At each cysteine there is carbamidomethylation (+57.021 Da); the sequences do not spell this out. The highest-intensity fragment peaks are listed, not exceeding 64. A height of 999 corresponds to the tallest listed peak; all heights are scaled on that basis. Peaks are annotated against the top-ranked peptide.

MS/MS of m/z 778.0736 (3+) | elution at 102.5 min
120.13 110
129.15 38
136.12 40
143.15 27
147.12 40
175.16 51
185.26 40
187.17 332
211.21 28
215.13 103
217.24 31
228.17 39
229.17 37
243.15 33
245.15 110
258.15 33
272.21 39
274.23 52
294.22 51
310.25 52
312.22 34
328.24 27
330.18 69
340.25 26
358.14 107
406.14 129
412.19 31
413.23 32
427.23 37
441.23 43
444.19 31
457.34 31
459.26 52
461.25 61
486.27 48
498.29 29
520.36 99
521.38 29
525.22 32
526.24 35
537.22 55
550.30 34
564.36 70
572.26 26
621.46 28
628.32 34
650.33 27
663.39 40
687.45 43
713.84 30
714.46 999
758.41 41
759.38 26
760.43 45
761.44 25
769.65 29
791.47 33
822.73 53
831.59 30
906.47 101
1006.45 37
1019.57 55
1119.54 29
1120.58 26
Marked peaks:
147.12	y1 +K
310.25	y2 +Y
520.36	y4 +PL
621.46	y5 +T
758.41	y6 +H
831.59	y14^2
215.13	b2 +TL
330.18	b3 +D
459.26	b4 +E
572.26	b5 +L
714.46	b13^2
906.47	b16^2 +FHT
129.15	y1-18
406.14	y3-17
312.22	b3-18
441.23	b4-18
187.17	a2
120.13	imm(F)
136.12	imm(Y)
521.38	y4 isotope
759.38	y6 isotope
Match: TLDELVQEADVLTFHTPLYK
Confidence: confident, 99%
Modified residues: none; Molecular formula: C107H166N24O34; Calculated monoisotopic mass: 2331.1998 Da; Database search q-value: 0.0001

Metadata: The biological source of the sample is Salmonella phage SPN3US. Sample conditions: material: cells; medium: M9CA medium with glucose. The proteins underwent trypsin digestion. The instrument in this experiment was Orbitrap Fusion Lumos. Low-resolution MS/MS; allow 0.5 m/z on fragment masses.